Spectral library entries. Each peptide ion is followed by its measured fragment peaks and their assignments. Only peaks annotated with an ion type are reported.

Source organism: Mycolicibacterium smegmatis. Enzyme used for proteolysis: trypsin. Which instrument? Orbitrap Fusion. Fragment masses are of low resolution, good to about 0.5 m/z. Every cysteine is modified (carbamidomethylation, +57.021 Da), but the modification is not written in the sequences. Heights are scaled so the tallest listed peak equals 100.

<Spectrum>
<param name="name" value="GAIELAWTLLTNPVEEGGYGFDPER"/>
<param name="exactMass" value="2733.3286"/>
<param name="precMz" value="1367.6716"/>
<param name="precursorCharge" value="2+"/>
<ions>
<ion peak_mz="129.0" intensity="7" label="b(2)"/>
<ion peak_mz="136.1" intensity="4" label="immonium Y"/>
<ion peak_mz="159.0" intensity="16" label="immonium W"/>
<ion peak_mz="175.1" intensity="26" label="y(1)"/>
<ion peak_mz="242.1" intensity="17" label="b(3)"/>
<ion peak_mz="353.2" intensity="14" label="b(4)-H2O"/>
<ion peak_mz="371.2" intensity="22" label="b(4)"/>
<ion peak_mz="383.2" intensity="15" label="y(3)-H2O"/>
<ion peak_mz="401.2" intensity="100" label="y(3)"/>
<ion peak_mz="402.2" intensity="24" label="y(3) isotope"/>
<ion peak_mz="484.3" intensity="17" label="b(5)"/>
<ion peak_mz="516.2" intensity="11" label="y(4)"/>
<ion peak_mz="527.3" intensity="9" label="a(6)"/>
<ion peak_mz="555.2" intensity="18" label="b(6)"/>
<ion peak_mz="556.3" intensity="9" label="b(6) isotope"/>
<ion peak_mz="720.2" intensity="13" label="y(6)"/>
<ion peak_mz="741.5" intensity="7" label="b(7)"/>
<ion peak_mz="883.3" intensity="5" label="y(7)"/>
<ion peak_mz="937.6" intensity="15" label="b(9)-H2O"/>
<ion peak_mz="938.5" intensity="10" label="b(9)-H2O isotope"/>
<ion peak_mz="997.4" intensity="10" label="y(9)"/>
<ion peak_mz="1126.5" intensity="6" label="y(10)"/>
</ions>
</Spectrum>
Confidence: confident

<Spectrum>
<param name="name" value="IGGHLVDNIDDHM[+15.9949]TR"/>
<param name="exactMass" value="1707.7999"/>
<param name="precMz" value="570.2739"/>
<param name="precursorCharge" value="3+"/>
<ions>
<ion peak_mz="157.2" intensity="14" label="y(1)-H2O"/>
<ion peak_mz="171.1" intensity="67" label="b(2)"/>
<ion peak_mz="175.2" intensity="96" label="y(1)"/>
<ion peak_mz="365.2" intensity="100" label="b(4)"/>
<ion peak_mz="423.3" intensity="33" label="y(3)"/>
<ion peak_mz="560.4" intensity="70" label="y(4)"/>
<ion peak_mz="673.2" intensity="67" label="y(11)++"/>
<ion peak_mz="675.3" intensity="44" label="y(5)"/>
<ion peak_mz="790.3" intensity="66" label="y(6)"/>
<ion peak_mz="798.4" intensity="21" label="y(14)++"/>
<ion peak_mz="806.6" intensity="60" label="b(8)"/>
<ion peak_mz="903.5" intensity="24" label="y(7)"/>
</ions>
</Spectrum>
Confidence: confident